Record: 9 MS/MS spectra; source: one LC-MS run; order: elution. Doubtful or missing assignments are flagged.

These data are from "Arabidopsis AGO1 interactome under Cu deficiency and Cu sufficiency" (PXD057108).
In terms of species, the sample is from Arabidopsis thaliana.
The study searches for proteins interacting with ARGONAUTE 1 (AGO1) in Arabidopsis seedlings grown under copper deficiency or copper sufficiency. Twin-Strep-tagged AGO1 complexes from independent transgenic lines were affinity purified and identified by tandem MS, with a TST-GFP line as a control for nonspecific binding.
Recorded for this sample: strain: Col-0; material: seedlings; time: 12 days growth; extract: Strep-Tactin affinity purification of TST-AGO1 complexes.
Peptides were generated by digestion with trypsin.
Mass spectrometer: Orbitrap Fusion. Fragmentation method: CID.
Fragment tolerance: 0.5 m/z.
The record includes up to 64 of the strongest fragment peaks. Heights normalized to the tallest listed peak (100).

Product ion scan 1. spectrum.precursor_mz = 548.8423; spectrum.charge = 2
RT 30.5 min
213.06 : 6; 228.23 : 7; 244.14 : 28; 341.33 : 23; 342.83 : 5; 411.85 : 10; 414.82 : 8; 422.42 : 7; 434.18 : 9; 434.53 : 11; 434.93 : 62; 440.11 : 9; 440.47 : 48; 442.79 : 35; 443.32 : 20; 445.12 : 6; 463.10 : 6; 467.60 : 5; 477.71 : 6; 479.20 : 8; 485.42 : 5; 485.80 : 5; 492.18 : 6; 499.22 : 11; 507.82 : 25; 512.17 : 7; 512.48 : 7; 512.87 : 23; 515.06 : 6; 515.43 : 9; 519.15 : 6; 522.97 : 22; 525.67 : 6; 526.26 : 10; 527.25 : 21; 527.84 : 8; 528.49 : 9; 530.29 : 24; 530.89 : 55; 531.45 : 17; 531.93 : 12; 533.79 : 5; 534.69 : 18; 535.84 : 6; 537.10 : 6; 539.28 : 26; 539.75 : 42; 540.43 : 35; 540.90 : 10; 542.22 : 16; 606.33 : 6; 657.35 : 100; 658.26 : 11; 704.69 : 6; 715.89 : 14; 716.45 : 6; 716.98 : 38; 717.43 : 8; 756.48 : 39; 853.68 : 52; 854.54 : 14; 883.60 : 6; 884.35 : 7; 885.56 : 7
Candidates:
* VLKVPGVEQK - 0.75
* something else - 0.25
Fragment assignments:
213.06 : 6 <b2>; 228.23 : 7 <?>; 244.14 : 28 <?>; 341.33 : 23 <b3>; 342.83 : 5 <?>; 411.85 : 10 <?>; 414.82 : 8 <?>; 422.42 : 7 <b4-H2O>; 434.18 : 9 <?>; 434.53 : 11 <?>; 434.93 : 62 <?>; 440.11 : 9 <?>; 440.47 : 48 <b4>; 442.79 : 35 <y8^2+>; 443.32 : 20 <?>; 445.12 : 6 <?>; 463.10 : 6 <?>; 467.60 : 5 <?>; 477.71 : 6 <?>; 479.20 : 8 <?>; 485.42 : 5 <y4-H2O>; 485.80 : 5 <?>; 492.18 : 6 <?>; 499.22 : 11 <?>; 507.82 : 25 <?>; 512.17 : 7 <?>; 512.48 : 7 <?>; 512.87 : 23 <?>; 515.06 : 6 <?>; 515.43 : 9 <?>; 519.15 : 6 <?>; 522.97 : 22 <?>; 525.67 : 6 <?>; 526.26 : 10 <?>; 527.25 : 21 <?>; 527.84 : 8 <?>; 528.49 : 9 <?>; 530.29 : 24 <?>; 530.89 : 55 <?>; 531.45 : 17 <?>; 531.93 : 12 <?>; 533.79 : 5 <?>; 534.69 : 18 <?>; 535.84 : 6 <?>; 537.10 : 6 <?>; 539.28 : 26 <?>; 539.75 : 42 <parent-H2O^2+>; 540.43 : 35 <?>; 540.90 : 10 <?>; 542.22 : 16 <?>; 606.33 : 6 <?>; 657.35 : 100 <y6>; 658.26 : 11 <y6 isotope>; 704.69 : 6 <?>; 715.89 : 14 <?>; 716.45 : 6 <?>; 716.98 : 38 <?>; 717.43 : 8 <?>; 756.48 : 39 <y7>; 853.68 : 52 <?>; 854.54 : 14 <?>; 883.60 : 6 <?>; 884.35 : 7 <?>; 885.56 : 7 <?>

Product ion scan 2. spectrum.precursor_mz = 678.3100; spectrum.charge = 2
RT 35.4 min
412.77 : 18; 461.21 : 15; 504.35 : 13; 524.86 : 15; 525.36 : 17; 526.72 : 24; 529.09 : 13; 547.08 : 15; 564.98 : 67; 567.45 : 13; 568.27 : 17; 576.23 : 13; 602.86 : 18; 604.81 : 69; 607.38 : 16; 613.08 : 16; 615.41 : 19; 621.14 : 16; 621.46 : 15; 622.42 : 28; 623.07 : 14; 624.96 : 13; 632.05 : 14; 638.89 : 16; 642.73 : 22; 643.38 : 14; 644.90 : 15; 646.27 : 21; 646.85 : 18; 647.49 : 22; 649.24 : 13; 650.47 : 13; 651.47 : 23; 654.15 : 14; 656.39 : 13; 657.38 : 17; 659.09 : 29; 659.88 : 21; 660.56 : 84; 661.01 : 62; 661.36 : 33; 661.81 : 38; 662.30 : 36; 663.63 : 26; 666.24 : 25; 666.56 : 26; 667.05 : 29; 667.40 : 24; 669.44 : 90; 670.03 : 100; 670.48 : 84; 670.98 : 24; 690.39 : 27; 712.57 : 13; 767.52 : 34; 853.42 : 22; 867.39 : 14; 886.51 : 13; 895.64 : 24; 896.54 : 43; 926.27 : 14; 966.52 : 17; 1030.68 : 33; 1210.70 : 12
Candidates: none found

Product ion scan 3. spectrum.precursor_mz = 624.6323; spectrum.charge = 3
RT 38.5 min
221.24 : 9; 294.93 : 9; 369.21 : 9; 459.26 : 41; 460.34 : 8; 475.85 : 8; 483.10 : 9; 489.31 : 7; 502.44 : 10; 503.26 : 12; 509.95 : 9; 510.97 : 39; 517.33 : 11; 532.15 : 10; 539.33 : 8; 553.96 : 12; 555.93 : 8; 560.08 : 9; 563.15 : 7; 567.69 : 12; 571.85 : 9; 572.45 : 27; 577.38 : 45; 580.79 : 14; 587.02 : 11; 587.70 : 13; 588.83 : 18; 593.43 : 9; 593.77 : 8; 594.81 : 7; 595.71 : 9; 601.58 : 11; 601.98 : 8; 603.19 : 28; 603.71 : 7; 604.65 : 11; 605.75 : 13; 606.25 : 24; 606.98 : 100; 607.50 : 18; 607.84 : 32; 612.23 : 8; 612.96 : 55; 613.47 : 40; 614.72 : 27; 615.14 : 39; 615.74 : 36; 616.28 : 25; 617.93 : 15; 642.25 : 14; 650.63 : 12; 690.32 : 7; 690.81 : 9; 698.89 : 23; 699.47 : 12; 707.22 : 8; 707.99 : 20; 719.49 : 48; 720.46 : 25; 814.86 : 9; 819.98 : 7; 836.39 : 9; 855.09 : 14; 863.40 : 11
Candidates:
* DSINHLGGNNMM[+15.9949]LPQSK - 0.98
Formula: C76H126N24O27S2 | Theoretical neutral mass: 1870.8666 Da | Bond coverage: 6 of 16
Fragment assignments:
221.24 : 9 <?>; 294.93 : 9 <?>; 369.21 : 9 <?>; 459.26 : 41 <y4>; 460.34 : 8 <y4 isotope>; 475.85 : 8 <?>; 483.10 : 9 <y8^2+>; 489.31 : 7 <?>; 502.44 : 10 <?>; 503.26 : 12 <?>; 509.95 : 9 <?>; 510.97 : 39 <?>; 517.33 : 11 <?>; 532.15 : 10 <?>; 539.33 : 8 <a5>; 553.96 : 12 <?>; 555.93 : 8 <?>; 560.08 : 9 <?>; 563.15 : 7 <?>; 567.69 : 12 <?>; 571.85 : 9 <?>; 572.45 : 27 <y5>; 577.38 : 45 <b11^2+>; 580.79 : 14 <?>; 587.02 : 11 <?>; 587.70 : 13 <?>; 588.83 : 18 <?>; 593.43 : 9 <?>; 593.77 : 8 <?>; 594.81 : 7 <?>; 595.71 : 9 <?>; 601.58 : 11 <?>; 601.98 : 8 <?>; 603.19 : 28 <?>; 603.71 : 7 <?>; 604.65 : 11 <?>; 605.75 : 13 <?>; 606.25 : 24 <?>; 606.98 : 100 <?>; 607.50 : 18 <?>; 607.84 : 32 <?>; 612.23 : 8 <?>; 612.96 : 55 <?>; 613.47 : 40 <?>; 614.72 : 27 <?>; 615.14 : 39 <?>; 615.74 : 36 <?>; 616.28 : 25 <?>; 617.93 : 15 <?>; 642.25 : 14 <?>; 650.63 : 12 <?>; 690.32 : 7 <?>; 690.81 : 9 <?>; 698.89 : 23 <?>; 699.47 : 12 <?>; 707.22 : 8 <?>; 707.99 : 20 <?>; 719.49 : 48 <y6>; 720.46 : 25 <y6 isotope>; 814.86 : 9 <?>; 819.98 : 7 <b15^2+>; 836.39 : 9 <?>; 855.09 : 14 <?>; 863.40 : 11 <b16^2+>

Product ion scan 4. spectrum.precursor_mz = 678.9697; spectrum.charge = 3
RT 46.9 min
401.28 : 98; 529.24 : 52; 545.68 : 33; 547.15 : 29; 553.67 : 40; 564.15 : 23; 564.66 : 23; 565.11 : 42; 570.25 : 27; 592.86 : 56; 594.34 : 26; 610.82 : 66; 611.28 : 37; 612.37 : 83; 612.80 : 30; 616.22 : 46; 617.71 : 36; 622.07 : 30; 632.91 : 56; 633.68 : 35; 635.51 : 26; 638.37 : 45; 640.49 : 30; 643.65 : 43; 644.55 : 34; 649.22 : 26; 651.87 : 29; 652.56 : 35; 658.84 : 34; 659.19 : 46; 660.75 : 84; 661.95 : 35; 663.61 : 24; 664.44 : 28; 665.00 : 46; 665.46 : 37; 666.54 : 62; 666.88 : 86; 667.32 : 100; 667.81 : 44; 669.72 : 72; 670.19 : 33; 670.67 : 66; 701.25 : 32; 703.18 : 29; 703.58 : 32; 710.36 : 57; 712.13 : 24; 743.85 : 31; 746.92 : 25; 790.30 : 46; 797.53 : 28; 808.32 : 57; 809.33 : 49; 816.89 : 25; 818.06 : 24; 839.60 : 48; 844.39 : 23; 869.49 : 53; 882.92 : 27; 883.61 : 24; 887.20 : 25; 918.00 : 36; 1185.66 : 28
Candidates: unknown

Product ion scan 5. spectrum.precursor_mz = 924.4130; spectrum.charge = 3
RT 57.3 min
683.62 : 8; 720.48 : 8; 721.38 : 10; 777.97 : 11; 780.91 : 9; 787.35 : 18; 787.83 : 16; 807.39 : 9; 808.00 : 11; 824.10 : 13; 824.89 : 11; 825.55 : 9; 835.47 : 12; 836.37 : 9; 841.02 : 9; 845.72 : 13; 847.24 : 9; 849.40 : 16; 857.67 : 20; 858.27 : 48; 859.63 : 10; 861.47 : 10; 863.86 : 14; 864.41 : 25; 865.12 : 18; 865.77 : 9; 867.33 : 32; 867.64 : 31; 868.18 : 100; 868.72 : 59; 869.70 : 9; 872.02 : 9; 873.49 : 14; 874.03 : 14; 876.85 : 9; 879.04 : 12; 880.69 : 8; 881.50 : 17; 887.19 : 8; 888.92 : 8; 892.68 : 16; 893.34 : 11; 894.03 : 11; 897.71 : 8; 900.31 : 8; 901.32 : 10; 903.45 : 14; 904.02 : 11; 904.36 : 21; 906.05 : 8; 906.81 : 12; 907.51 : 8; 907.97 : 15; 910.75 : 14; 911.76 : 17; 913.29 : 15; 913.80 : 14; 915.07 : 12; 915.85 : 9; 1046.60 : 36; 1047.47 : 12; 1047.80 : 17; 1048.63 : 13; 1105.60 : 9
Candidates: no confident match

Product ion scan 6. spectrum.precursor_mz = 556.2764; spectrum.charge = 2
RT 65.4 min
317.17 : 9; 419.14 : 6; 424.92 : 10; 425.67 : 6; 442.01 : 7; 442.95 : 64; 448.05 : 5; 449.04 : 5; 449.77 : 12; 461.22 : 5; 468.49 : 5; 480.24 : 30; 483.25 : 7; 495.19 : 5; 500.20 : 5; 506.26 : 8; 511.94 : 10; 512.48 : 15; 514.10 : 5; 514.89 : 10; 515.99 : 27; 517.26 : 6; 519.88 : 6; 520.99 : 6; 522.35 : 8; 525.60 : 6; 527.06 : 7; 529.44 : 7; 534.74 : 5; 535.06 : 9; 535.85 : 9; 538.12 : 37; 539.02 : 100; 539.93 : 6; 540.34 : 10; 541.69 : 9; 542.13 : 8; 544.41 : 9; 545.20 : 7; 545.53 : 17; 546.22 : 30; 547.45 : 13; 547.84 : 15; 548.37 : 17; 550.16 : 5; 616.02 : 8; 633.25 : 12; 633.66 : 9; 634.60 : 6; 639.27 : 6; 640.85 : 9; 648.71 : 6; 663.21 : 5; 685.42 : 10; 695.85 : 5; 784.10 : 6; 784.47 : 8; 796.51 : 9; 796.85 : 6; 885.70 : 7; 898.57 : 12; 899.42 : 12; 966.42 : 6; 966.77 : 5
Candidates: none found

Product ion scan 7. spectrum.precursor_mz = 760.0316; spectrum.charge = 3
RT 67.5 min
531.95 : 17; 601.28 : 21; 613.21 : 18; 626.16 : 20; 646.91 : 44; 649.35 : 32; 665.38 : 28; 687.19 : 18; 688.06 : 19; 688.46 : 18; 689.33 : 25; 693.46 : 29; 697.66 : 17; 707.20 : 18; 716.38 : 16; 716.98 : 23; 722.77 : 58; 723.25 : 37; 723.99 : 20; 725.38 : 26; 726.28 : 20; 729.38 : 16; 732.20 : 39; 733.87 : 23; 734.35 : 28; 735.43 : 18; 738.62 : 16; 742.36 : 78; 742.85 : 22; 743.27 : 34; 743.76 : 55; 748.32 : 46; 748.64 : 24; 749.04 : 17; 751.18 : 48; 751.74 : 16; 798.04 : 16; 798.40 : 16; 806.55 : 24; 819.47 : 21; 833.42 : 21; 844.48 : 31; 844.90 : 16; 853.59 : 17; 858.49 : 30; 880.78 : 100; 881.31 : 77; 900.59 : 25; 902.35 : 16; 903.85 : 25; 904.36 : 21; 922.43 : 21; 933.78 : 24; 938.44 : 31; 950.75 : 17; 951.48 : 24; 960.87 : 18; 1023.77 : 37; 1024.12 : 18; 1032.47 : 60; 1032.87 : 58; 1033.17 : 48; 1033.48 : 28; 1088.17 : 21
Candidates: not identified

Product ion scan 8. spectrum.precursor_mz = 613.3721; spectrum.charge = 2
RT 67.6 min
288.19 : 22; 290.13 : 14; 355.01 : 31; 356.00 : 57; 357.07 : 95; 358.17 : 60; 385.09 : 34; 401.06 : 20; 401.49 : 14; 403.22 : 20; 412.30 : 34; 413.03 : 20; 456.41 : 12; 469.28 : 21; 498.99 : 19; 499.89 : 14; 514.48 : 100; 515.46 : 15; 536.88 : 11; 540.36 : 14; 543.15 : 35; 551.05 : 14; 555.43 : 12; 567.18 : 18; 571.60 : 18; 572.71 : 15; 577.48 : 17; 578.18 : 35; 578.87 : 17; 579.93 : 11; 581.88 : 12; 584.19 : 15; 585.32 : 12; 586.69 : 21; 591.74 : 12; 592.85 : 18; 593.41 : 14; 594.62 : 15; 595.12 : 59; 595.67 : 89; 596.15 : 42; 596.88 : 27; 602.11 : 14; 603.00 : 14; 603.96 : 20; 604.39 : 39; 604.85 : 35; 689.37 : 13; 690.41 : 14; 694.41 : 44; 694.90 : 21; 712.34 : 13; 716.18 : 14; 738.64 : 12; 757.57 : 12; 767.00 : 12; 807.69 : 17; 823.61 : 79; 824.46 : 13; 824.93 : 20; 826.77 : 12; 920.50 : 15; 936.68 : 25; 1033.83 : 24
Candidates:
* EC[+57.0215]LPLVLIIR - 0.75
* something else - 0.25
Fragment assignments:
288.19 : 22 <y2>; 290.13 : 14 <b2>; 355.01 : 31 <?>; 356.00 : 57 <?>; 357.07 : 95 <?>; 358.17 : 60 <?>; 385.09 : 34 <b3-H2O>; 401.06 : 20 <?>; 401.49 : 14 <y3>; 403.22 : 20 <b3>; 412.30 : 34 <y7^2+>; 413.03 : 20 <?>; 456.41 : 12 <?>; 469.28 : 21 <?>; 498.99 : 19 <?>; 499.89 : 14 <?>; 514.48 : 100 <y4>; 515.46 : 15 <y4 isotope>; 536.88 : 11 <?>; 540.36 : 14 <?>; 543.15 : 35 <?>; 551.05 : 14 <?>; 555.43 : 12 <?>; 567.18 : 18 <?>; 571.60 : 18 <?>; 572.71 : 15 <?>; 577.48 : 17 <?>; 578.18 : 35 <?>; 578.87 : 17 <?>; 579.93 : 11 <?>; 581.88 : 12 <?>; 584.19 : 15 <?>; 585.32 : 12 <?>; 586.69 : 21 <?>; 591.74 : 12 <?>; 592.85 : 18 <?>; 593.41 : 14 <?>; 594.62 : 15 <?>; 595.12 : 59 <?>; 595.67 : 89 <?>; 596.15 : 42 <?>; 596.88 : 27 <?>; 602.11 : 14 <?>; 603.00 : 14 <?>; 603.96 : 20 <?>; 604.39 : 39 <parent-H2O^2+>; 604.85 : 35 <?>; 689.37 : 13 <?>; 690.41 : 14 <?>; 694.41 : 44 <b6-H2O>; 694.90 : 21 <?>; 712.34 : 13 <b6>; 716.18 : 14 <?>; 738.64 : 12 <?>; 757.57 : 12 <?>; 767.00 : 12 <?>; 807.69 : 17 <?>; 823.61 : 79 <y7>; 824.46 : 13 <y7 isotope>; 824.93 : 20 <?>; 826.77 : 12 <?>; 920.50 : 15 <b8-H2O>; 936.68 : 25 <y8>; 1033.83 : 24 <?>

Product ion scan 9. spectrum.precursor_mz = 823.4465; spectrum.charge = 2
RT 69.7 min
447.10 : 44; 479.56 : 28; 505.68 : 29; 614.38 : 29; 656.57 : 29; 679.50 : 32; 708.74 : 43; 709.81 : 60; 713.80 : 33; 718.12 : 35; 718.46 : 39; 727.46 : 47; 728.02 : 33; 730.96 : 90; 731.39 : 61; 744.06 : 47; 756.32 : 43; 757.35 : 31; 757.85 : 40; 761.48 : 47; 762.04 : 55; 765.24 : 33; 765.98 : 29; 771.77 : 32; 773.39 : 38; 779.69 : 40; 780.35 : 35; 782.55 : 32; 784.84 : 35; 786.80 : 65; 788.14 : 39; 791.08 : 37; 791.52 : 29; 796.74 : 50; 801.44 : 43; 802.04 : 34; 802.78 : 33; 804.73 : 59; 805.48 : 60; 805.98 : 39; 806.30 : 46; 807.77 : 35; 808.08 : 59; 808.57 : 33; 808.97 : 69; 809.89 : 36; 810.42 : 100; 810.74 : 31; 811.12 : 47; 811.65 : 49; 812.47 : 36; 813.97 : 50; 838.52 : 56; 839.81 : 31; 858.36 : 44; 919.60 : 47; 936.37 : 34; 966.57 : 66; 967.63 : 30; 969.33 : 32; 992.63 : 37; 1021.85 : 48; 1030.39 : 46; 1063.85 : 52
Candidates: unassigned